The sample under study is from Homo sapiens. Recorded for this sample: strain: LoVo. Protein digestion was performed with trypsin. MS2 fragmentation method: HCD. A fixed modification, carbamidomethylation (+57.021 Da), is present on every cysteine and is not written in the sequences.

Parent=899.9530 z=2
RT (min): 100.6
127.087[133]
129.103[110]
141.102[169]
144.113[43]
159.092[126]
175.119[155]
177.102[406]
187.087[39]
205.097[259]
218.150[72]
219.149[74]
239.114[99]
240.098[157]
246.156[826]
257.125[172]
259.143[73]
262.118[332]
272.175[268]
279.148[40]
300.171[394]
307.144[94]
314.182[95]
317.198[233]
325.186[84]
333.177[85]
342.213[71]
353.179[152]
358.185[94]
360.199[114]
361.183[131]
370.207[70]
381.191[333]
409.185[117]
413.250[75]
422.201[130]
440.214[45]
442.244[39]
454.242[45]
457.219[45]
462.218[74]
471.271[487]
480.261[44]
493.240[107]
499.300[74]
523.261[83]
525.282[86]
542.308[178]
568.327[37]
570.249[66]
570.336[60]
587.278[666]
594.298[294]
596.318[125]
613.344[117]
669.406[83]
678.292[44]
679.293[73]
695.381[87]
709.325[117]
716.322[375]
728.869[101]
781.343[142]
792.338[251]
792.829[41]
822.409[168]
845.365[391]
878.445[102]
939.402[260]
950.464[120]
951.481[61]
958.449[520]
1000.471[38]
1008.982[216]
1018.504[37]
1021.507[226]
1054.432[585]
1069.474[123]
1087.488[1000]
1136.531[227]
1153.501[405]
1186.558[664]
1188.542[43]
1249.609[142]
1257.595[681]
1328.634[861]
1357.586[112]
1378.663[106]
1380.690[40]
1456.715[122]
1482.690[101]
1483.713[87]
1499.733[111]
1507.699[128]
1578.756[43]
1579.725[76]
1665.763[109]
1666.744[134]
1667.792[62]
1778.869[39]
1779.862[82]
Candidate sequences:
- (carb)-LWKAAVELEEPEDAR | 0.85
- LWK(carb)AAVELEEPEDAR | 0.10
Same sequence; the site is what is uncertain.
Modifications: carbamylation on the N-terminus | Mass error: +1.0 ppm | Intensity explained: 45% | Bonds covered: 12 of 14 | Protein's organism: Homo sapiens | Precursor neutral mass: 1797.891 Da | Order not shown by the fragments: L1-W2, P11-E12
Ions assigned for the leading candidate:
a1 129.103
W immonium 159.092
y1 175.119
y2 246.156
y3 361.183
b3-NH3 454.242
b3 471.271
b4-NH3 525.282
b4 542.308
y5-NH3 570.249
y5 587.278
b5-NH3 596.318
b5 613.344
b6-NH3 695.381
y6 716.322
y13++ 728.869
y7 845.365
y8 958.449
y9-H2O 1069.474
y9 1087.488
y10 1186.558
y11 1257.595
y12 1328.634
y13 1456.715